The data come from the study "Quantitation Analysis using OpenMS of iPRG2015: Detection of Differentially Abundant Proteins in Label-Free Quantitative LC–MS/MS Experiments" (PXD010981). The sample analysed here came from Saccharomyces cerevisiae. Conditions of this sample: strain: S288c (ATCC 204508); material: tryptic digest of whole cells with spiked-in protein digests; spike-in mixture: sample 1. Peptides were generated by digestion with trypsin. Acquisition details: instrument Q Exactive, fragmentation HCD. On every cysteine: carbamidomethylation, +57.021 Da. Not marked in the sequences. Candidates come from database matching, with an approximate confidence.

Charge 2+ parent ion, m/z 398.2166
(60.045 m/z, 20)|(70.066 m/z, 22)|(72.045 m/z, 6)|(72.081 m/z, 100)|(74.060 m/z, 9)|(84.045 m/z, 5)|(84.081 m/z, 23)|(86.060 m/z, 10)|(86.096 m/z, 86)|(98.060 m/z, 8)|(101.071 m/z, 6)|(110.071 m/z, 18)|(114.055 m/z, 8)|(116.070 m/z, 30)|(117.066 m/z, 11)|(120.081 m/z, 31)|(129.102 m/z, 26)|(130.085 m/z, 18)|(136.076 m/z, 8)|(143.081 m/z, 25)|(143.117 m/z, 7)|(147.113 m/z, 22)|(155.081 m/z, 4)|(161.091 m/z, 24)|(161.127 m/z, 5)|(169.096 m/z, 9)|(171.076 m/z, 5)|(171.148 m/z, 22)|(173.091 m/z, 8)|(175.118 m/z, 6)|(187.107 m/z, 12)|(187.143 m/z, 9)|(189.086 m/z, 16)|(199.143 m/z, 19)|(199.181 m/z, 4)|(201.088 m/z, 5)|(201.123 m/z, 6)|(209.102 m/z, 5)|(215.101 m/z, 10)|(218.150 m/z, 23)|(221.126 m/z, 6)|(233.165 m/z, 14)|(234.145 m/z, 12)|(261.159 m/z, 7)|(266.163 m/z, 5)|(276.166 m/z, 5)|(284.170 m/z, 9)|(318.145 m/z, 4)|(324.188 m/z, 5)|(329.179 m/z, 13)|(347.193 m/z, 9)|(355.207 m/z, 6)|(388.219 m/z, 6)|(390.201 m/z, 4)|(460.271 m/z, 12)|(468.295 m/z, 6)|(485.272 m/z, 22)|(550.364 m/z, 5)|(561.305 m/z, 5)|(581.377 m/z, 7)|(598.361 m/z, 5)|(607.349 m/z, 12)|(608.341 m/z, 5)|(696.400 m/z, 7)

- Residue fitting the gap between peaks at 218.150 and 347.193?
  The spacing comes out at 129.043. That corresponds to glutamate (E), residue mass 129.043.

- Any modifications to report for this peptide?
  No, there is none to report.

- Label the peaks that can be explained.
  {"147.113": "y1 +K", "218.150": "y2 +A", "347.193": "y3 +E", "460.271": "y4 +I", "607.349": "y5 +F", "189.086": "b2 +ST", "129.102": "y1-H2O", "130.085": "y1-NH3", "201.123": "y2-NH3", "329.179": "y3-H2O", "171.076": "b2-H2O", "318.145": "b3-H2O", "60.045": "a1", "161.091": "a2", "390.201": "internal-FIE", "74.060": "immonium T", "84.045": "immonium E-H2O", "84.081": "immonium K-NH3", "86.096": "immonium L/I", "120.081": "immonium F"}

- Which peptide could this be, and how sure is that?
  STFIEAK (prob. 0.99)

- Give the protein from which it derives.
  Inositol hexakisphosphate and diphosphoinositol-pentakisphosphate kinase (VIP1, Q06685), residues 510 to 516.